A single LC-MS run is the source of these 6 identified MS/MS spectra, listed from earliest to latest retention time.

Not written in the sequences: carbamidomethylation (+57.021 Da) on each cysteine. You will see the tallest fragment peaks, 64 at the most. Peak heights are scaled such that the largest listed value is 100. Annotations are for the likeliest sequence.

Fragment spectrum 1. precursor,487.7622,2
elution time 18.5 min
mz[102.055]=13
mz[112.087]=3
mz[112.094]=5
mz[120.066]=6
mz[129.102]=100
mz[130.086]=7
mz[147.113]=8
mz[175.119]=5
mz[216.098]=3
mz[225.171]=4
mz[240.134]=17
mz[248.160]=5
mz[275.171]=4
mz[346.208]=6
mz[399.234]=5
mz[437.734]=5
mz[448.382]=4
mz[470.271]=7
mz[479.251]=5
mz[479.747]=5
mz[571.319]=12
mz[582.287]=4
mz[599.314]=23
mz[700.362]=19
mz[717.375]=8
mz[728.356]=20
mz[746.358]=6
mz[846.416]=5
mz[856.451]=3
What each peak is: y1 +K (147.113); y3 +GA (275.171); y4 +A (346.208); y7 +LEE (717.375); y8 +E (846.416); y1-H2O (129.102); y1-NH3 (130.086); b2-H2O (240.134); precursor-NH3++ (479.251); imm(E) (102.055)
Peptide call: KELEEAGAK
How sure: 0.99
Mass error: +1.9 ppm | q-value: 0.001 | Order not fixed by the main ion series: L3-E5, G7-A8

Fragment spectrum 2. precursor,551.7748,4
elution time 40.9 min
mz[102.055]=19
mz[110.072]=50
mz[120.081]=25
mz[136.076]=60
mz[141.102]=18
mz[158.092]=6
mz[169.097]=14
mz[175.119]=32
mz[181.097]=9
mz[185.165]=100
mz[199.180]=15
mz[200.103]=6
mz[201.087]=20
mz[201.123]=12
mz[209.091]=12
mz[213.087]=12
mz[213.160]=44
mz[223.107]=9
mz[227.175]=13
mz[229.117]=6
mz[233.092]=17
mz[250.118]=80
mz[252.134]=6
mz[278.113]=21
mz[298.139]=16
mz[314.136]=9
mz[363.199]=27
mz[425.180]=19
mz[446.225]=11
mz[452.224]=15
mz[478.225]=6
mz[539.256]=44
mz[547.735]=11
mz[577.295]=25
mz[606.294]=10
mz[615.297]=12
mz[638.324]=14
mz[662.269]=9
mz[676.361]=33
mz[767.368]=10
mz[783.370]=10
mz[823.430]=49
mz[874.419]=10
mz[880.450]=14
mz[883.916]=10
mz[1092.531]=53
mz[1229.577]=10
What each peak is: y1 +R (175.119); y3 +YN (452.224); y4 +S (539.256); y5 +V (638.324); y6 +E (767.368); y7 +L (880.450); y9 +PD (1092.531); y10 +H (1229.577); y10++ (615.297); y14++ (783.370); b2 +LV (213.160); y1-NH3 (158.092); y10-H2O++ (606.294); a2 (185.165); internal PA-CO (141.102); internal PA (169.097); internal AAG (200.103); internal AE (201.087); internal VE-CO (201.123); internal PD (213.087); internal VE (229.117); internal YN-CO (250.118); internal YN (278.113); internal EPA (298.139); imm(E) (102.055); imm(H) (110.072); imm(Y) (136.076)
Peptide call: LVEPAEAAGHHPDLEVSYNR
How sure: 0.99
Mass error: +1.9 ppm | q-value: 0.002 | Order not fixed by the main ion series: L1-V2, E3-E6, A7-H10, P12-D13, Y18-N19

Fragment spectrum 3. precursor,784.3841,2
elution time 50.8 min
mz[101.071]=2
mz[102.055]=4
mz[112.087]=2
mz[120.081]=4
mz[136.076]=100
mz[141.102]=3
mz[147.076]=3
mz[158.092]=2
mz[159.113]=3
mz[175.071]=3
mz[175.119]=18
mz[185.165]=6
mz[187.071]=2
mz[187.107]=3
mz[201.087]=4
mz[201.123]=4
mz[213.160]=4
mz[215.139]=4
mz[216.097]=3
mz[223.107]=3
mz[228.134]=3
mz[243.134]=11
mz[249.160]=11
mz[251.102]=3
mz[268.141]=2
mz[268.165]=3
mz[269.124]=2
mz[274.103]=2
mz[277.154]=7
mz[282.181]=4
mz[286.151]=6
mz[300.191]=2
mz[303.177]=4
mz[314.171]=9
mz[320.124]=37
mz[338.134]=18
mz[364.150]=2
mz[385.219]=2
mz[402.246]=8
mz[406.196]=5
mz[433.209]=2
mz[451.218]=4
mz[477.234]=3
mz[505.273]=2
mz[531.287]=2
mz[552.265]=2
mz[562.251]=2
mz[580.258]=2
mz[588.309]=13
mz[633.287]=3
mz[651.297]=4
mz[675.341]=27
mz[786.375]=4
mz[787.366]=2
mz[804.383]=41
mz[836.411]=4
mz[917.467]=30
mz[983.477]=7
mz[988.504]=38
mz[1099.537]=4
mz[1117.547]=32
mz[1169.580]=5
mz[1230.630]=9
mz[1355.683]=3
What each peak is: y1 +R (175.119); y2 +Q (303.177); y3 +V (402.246); y4 +E (531.287); y5 +G (588.309); y6 +S (675.341); y7 +E (804.383); y8 +I (917.467); y9 +A (988.504); y10 +E (1117.547); y11 +L (1230.630); b2 +SS (175.071); b3 +Y (338.134); b4 +L (451.218); b5 +E (580.258); b6 +A (651.297); y1-NH3 (158.092); y2-NH3 (286.151); y3-NH3 (385.219); y7-H2O (786.375); y10-H2O (1099.537); b3-H2O (320.124); b4-H2O (433.209); b5-H2O (562.251); b6-H2O (633.287); a2 (147.076); a5 (552.265); internal GE (187.071); internal EA (201.087); internal LE-CO (215.139); internal SY-CO (223.107); internal VQ (228.134); internal LE (243.134); internal YL-CO (249.160); internal SY (251.102); internal ESG (274.103); internal YL (277.154); internal LEA (314.171); internal YLE (406.196); internal YLEA (477.234); imm(Q) (101.071); imm(E) (102.055); imm(R-NH3) (112.087); imm(Y) (136.076)
Peptide call: SSYLEAIESGEVQR
How sure: 0.99
Mass error: +0.7 ppm | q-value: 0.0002 | Order not fixed by the main ion series: none

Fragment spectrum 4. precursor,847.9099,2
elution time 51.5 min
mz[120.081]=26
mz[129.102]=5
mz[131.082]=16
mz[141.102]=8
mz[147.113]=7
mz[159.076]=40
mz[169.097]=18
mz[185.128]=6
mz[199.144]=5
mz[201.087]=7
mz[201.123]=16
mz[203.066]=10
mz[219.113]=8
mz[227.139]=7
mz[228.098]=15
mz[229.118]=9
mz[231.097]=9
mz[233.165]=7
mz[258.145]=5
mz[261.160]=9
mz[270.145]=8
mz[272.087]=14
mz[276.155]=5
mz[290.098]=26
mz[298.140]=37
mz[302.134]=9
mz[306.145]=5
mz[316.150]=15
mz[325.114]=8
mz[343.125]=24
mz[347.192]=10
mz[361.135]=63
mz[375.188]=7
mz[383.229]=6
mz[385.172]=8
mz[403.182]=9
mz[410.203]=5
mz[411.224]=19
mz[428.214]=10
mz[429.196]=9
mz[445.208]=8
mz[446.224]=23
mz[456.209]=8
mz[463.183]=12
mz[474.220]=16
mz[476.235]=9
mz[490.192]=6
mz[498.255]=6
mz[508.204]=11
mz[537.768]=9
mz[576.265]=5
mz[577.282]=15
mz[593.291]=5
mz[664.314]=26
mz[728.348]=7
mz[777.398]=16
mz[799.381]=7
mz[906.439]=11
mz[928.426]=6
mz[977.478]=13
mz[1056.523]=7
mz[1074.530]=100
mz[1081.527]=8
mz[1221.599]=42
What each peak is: y1 +K (147.113); y2 +E (276.155); y3 +A (347.192); y4 +E (476.235); y5 +T (577.282); y6 +S (664.314); y7 +L (777.398); y8 +E (906.439); y9 +A (977.478); y10 +P (1074.530); y10++ (537.768); y11 +F (1221.599); b2 +AS (159.076); b4 +SD (361.135); b5 +I (474.220); y1-H2O (129.102); y2-H2O (258.145); y8-NH3++ (445.208); y10-H2O (1056.523); b3-H2O (228.098); b4-H2O (343.125); b5-H2O (456.209); a2 (131.082); a5 (446.224); internal PA-CO (141.102); internal PA (169.097); internal AE (201.087); internal LS (201.123); internal SD (203.066); internal DI (229.118); internal TE (231.097); internal IF-CO (233.165); internal IF (261.160); internal SSD-H2O (272.087); internal SSD (290.098); internal PAE (298.140); internal TEA (302.134); internal SDI (316.150); internal SSDI (403.182); internal PAEL (411.224); internal PAELS (498.255); imm(F) (120.081)
Peptide call: ASSDIFPAELSTEAEK
How sure: 0.99
Mass error: +0.3 ppm | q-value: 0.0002 | Order not fixed by the main ion series: A1-S2, S3-D4

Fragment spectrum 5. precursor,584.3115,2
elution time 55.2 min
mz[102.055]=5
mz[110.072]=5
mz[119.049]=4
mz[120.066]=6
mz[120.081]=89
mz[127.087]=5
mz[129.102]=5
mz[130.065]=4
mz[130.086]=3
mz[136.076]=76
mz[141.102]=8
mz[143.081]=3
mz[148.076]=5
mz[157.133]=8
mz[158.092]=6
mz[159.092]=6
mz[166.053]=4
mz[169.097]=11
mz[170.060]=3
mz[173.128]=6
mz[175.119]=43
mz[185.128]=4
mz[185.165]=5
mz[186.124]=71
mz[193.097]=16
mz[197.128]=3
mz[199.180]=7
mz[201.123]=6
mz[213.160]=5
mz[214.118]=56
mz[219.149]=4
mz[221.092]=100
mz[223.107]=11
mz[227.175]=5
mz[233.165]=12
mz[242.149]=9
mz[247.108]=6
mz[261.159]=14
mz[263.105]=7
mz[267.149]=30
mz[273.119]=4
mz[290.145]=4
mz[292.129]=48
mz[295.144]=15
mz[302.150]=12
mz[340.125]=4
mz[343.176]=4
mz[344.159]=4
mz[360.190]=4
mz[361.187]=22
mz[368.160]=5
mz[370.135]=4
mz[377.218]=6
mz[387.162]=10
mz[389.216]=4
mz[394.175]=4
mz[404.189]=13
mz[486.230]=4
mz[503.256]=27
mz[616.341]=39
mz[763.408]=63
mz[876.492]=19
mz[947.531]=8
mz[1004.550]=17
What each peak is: y1 +R (175.119); y2 +D (290.145); y3 +N (404.189); y4 +V (503.256); y5 +L (616.341); y6 +F (763.408); y7 +L (876.492); y8 +A (947.531); y9 +G (1004.550); b2 +YG (221.092); b3 +A (292.129); y1-NH3 (158.092); y2-NH3 (273.119); y3-NH3 (387.162); y4-NH3 (486.230); a2 (193.097); internal AL-CO (157.133); internal AL (185.128); internal LV-CO (185.165); internal VN-CO (186.124); internal LV (213.160); internal VN (214.118); internal LF-CO (233.165); internal GAL (242.149); internal LF (261.159); internal GALF (389.216); imm(F) (120.081); imm(Y) (136.076)
Peptide call: YGALFLVNDR
How sure: 0.99
Mass error: +0.0 ppm | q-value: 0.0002 | Order not fixed by the main ion series: none

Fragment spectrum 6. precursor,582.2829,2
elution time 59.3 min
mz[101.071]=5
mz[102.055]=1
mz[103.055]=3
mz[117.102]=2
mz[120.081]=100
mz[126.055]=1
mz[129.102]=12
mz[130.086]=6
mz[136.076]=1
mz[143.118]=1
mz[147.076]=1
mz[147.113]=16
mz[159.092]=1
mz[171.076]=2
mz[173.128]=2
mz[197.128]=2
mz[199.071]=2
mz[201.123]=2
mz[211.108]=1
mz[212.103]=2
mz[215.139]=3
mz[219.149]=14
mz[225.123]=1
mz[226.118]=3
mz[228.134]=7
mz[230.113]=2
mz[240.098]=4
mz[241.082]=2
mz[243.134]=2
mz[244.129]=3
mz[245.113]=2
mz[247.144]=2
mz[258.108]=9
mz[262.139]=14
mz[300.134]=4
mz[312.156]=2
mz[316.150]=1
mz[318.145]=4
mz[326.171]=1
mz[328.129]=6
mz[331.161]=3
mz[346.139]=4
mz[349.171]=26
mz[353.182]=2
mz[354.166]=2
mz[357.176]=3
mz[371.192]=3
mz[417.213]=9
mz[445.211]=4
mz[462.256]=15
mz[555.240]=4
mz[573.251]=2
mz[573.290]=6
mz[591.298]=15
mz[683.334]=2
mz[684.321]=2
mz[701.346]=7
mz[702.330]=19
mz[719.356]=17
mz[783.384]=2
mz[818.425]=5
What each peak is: y1 +K (147.113); y2 +D (262.139); y3 +S (349.171); y4 +L (462.256); y5 +E (591.298); y6 +Q (719.356); y7 +V (818.425); b2 +[Gln->pyro-Glu]-QS (199.071); b3 +F (346.139); b4 +V (445.211); y1-H2O (129.102); y1-NH3 (130.086); y2-H2O (244.129); y2-NH3 (245.113); y3-H2O (331.161); y5-H2O (573.290); y6-H2O (701.346); y6-NH3 (702.330); b3-H2O (328.129); a2 (171.076); a3 (318.145); a4 (417.213); internal LS-CO (173.128); internal LS (201.123); internal EL-CO (215.139); internal FV-CO (219.149); internal EL-H2O (225.123); internal VQ (228.134); internal QE-CO (230.113); internal QE-H2O (240.098); internal EL (243.134); internal FV (247.144); internal QE (258.108); internal LSD (316.150); internal QEL-H2O (353.182); internal VQE (357.176); internal QEL (371.192); imm(Q) (101.071); imm(E) (102.055); imm(F) (120.081)
Peptide call: [Gln->pyro-Glu]-QSFVQELSDK
How sure: 0.99
Mass error: +0.5 ppm | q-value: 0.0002 | Order not fixed by the main ion series: Q1-S2

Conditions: Sample from Synechococcus elongatus PCC 7942 = FACHB-805. Recorded for this sample: strain: PCC 7942; material: isolated thylakoid membranes; genotype: wild type; medium: BG11; treatment: growth light (40 µmol photons m-2 s-1); time: 14 days. Proteins were cut into peptides with trypsin. Instrument for these spectra: Q Exactive.